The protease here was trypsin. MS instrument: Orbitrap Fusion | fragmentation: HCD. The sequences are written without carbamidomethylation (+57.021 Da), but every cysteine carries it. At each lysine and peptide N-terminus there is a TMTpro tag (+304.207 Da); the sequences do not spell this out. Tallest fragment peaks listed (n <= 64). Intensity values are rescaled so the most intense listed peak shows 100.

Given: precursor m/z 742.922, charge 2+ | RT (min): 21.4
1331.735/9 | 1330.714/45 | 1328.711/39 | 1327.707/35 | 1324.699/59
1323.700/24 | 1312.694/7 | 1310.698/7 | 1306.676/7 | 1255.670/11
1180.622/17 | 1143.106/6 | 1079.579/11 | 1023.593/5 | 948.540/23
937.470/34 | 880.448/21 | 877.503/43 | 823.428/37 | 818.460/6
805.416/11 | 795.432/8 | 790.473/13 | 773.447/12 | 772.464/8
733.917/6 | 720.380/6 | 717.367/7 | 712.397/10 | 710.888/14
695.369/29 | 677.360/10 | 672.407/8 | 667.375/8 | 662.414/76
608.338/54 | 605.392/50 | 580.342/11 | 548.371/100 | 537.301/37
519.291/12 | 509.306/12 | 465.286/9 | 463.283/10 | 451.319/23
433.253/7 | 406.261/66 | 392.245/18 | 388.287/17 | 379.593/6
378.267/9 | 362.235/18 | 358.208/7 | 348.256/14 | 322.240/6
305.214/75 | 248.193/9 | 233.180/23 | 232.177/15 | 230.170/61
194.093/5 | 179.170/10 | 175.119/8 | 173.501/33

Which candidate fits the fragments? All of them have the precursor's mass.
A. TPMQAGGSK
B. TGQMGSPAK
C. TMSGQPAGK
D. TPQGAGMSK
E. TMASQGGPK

Choose E, TMASQGGPK. b and y ions that find a matching peak: 3 for A, 4 for B, 5 for C, 3 for D and 15 for E.

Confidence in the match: very strong
Fragment assignments: 305.214 [cleaved tag] | 378.267 [a1] | 406.261 [b1] | 451.319 [y1] | 509.306 [a2] | 519.291 [b2-H2O] | 537.301 [b2] | 548.371 [y2] | 580.342 [a3] | 605.392 [y3] | 608.338 [b3] | 662.414 [y4] | 667.375 [a4] | 677.360 [b4-H2O] | 695.369 [b4] | 733.917 [precursor-H2O^2] | 773.447 [y5-NH3] | 790.473 [y5] | 795.432 [a5] | 805.416 [b5-H2O] | 823.428 [b5] | 877.503 [y6] | 880.448 [b6] | 937.470 [b7] | 948.540 [y7] | 1079.579 [y8]